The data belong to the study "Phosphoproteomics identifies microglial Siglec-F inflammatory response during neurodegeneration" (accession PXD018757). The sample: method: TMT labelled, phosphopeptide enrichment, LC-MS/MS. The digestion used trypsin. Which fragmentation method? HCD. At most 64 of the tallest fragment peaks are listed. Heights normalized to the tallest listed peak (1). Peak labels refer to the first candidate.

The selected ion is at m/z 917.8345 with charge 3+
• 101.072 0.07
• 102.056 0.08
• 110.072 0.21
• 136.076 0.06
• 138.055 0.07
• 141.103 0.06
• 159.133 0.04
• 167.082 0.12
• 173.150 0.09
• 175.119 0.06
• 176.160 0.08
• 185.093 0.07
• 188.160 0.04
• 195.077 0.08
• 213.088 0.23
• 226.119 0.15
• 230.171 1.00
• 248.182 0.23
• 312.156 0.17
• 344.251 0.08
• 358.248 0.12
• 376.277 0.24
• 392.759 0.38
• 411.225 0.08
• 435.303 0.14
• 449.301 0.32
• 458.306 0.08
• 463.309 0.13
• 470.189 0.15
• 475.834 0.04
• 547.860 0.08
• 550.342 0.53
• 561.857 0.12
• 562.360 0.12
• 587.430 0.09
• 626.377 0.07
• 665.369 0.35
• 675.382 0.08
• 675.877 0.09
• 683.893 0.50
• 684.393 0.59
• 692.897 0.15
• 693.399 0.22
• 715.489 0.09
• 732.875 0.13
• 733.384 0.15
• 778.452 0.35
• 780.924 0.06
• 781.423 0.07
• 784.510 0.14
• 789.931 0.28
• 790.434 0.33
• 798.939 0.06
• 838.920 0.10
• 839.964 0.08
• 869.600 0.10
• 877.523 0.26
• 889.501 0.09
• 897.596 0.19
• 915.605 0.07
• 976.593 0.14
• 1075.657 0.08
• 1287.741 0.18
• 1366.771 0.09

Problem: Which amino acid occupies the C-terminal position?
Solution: Lysine [K].

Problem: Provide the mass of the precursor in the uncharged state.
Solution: Result 2750.482 Da; calc: (m/z − 1.00728) × 3.

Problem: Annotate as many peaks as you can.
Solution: imm. Q = 101.07, imm. E = 102.06, DP-CO internal = 185.09, DP internal = 213.09, PQ internal = 226.12, cleaved tag = 230.17, PDV internal = 312.16, b2(2+) = 358.25, y1 = 376.28, b3-H3PO4(2+) = 392.76, PDVV internal = 411.23, b4-H3PO4(2+) = 449.30, y2 = 463.31, PQED internal = 470.19, y3 = 550.34, b6-H3PO4(2+) = 561.86, b6-H3PO4(2+) isotope = 562.36, b1 = 587.43, b7-H3PO4(2+) = 626.38, y4 = 665.37, b8-H3PO4(2+) = 683.89, b8-H3PO4(2+) isotope = 684.39, b2 = 715.49, b8(2+) = 732.88, y5 = 778.45, b3-H3PO4 = 784.51, b10-H3PO4(2+) = 789.93, b10-H3PO4(2+) isotope = 790.43, b10(2+) = 838.92, y6 = 877.52, b4-H3PO4 = 897.60, y7 = 976.59, y8 = 1075.66, y10 = 1287.74, b8-H3PO4 = 1366.77

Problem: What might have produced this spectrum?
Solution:
1. (tmt)-K(tmt)QS(ph)LPQEDPDVVVIDSSK(tmt), probability 0.99

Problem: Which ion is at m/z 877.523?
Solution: What appears at m/z 877.523 is y6, namely the last 6 residues (VIDSSK), charge 1+.

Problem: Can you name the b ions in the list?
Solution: b1, b2, b8 and b10.